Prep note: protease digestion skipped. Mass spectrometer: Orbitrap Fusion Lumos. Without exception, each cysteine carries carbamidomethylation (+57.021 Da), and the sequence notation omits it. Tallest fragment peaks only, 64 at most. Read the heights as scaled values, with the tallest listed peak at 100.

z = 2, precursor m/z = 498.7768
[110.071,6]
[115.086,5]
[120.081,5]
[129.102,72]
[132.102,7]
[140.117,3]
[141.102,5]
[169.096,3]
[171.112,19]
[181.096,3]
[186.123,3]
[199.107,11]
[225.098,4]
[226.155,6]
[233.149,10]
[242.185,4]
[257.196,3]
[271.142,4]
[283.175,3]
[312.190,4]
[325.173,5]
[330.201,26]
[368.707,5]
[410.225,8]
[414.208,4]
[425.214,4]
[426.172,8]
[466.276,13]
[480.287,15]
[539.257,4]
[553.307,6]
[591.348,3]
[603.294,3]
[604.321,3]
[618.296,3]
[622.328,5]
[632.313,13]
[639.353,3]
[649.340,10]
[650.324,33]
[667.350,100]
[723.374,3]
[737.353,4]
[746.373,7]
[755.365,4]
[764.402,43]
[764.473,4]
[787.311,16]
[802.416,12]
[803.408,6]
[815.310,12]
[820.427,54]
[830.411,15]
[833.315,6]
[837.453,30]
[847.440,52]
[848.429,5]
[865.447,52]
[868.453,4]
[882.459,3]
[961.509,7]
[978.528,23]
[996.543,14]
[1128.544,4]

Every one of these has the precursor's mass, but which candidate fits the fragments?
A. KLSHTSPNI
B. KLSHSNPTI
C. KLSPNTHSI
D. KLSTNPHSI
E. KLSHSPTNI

Candidate B, KLSHSNPTI.

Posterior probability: 99%
Ion assignments: {"110.071": "immonium H", "132.102": "y1", "171.112": "int. PT-CO", "181.096": "int. PT-H2O", "199.107": "int. PT", "225.098": "int. SH", "233.149": "y2", "242.185": "b2", "312.190": "b3-NH3", "325.173": "b6-H2O++", "330.201": "y3", "425.214": "int. LSHS", "426.172": "int. SHSN", "466.276": "b4", "553.307": "b5", "639.353": "a6", "649.340": "b6-H2O", "650.324": "b6-NH3", "667.350": "b6", "737.353": "y7-H2O", "755.365": "y7", "764.402": "b7", "837.453": "a8", "847.440": "b8-H2O", "848.429": "b8-NH3", "865.447": "b8", "868.453": "y8", "996.543": "parent"}